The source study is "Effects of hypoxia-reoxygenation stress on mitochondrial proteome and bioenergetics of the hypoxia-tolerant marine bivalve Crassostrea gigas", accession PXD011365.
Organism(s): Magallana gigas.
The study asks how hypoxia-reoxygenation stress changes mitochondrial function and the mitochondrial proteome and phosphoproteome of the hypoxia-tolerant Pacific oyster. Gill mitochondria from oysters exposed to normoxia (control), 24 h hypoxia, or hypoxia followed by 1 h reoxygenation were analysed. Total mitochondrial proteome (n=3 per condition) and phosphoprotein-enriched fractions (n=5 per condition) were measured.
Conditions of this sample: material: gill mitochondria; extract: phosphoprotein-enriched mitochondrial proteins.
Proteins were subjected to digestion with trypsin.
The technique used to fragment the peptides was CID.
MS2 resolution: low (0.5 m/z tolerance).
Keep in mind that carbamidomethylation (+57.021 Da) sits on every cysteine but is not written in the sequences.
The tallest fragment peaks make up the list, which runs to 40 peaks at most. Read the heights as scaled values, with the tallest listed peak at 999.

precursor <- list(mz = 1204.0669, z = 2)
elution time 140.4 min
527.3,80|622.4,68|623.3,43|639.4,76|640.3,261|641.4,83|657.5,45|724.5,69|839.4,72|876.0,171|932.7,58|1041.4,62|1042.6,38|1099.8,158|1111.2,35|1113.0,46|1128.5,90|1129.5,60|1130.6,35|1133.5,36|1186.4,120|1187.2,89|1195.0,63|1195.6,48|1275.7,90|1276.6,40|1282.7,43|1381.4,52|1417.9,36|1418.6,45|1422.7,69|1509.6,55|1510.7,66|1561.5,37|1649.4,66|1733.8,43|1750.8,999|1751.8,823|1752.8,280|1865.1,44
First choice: QTVTNIPGSSFFSSDDSFAMIR (0.90)
Mods: none | Elemental formula: C105H159N27O36S | Calculated monoisotopic mass: 2406.1162 Da | Error: +1.3 ppm | Cleavages seen: 9 of 21 | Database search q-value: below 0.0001 | Neutral mass: 2406.119 Da | Order taken from the database: Q1-N5, P7-S9, S14-D15, S17-R22
Labelled peaks:
mz,ion
527.3,b5-NH3+
639.4,b6-H2O+
640.3,b6-NH3+
641.4,b6-NH3+ isotope
657.5,b6+
724.5,y6+
839.4,y7+
876.0,y16++
932.7,y17++
1041.4,y9+
1042.6,y9+ isotope
1128.5,y10+
1129.5,y10+ isotope
1275.7,y11+
1276.6,y11+ isotope
1422.7,y12+
1509.6,y13+
1733.8,y16-NH3+
1750.8,y16+
1751.8,y16+ isotope